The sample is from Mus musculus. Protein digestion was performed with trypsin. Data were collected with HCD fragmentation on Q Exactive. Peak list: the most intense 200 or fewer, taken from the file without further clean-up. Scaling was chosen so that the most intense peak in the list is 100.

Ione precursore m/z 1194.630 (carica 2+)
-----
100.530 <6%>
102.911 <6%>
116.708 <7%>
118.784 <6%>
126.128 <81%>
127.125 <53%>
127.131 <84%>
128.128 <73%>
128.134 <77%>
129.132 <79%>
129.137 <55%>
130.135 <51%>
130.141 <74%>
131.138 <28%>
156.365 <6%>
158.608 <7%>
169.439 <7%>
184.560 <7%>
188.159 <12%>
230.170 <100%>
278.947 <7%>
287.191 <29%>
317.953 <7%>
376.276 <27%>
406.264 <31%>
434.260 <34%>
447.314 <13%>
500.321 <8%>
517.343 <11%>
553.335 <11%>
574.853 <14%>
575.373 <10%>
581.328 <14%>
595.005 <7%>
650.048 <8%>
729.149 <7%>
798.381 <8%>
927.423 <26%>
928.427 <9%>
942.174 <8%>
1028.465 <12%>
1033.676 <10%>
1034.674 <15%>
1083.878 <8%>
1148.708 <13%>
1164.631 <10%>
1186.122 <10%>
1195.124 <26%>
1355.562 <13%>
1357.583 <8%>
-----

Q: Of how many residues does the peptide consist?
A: Peptide length = 15 residues.

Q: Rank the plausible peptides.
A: [+229.1629]-GFFGC[+57.0215]ETPDDK[+229.1629]TQAK[+229.1629]
Estimated probability: 0.99

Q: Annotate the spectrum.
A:
- 126.128: reporter ion
- 127.125: reporter ion
- 127.131: reporter ion
- 128.128: reporter ion
- 128.134: reporter ion
- 129.132: reporter ion
- 129.137: reporter ion
- 130.135: reporter ion
- 130.141: reporter ion
- 131.138: reporter ion
- 230.170: whole tag
- 287.191: b1
- 376.276: y1
- 406.264: a2
- 434.260: b2
- 447.314: y2
- 553.335: a3
- 575.373: y3
- 581.328: b3
- 798.381: b5
- 927.423: b6
- 928.427: b6 isotope
- 1028.465: b7
- 1033.676: y5
- 1148.708: y6
- 1186.122: parent-NH3++
- 1355.562: b10

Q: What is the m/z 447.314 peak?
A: m/z 447.314 is assigned as y2, that is, the last 2 residues (AK), charge 1+.

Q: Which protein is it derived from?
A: Obscurin (Obscn, A2AAJ9), residues 2488 to 2502.

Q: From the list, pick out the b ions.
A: b1, b2, b3, b5, b6, b7 and b10.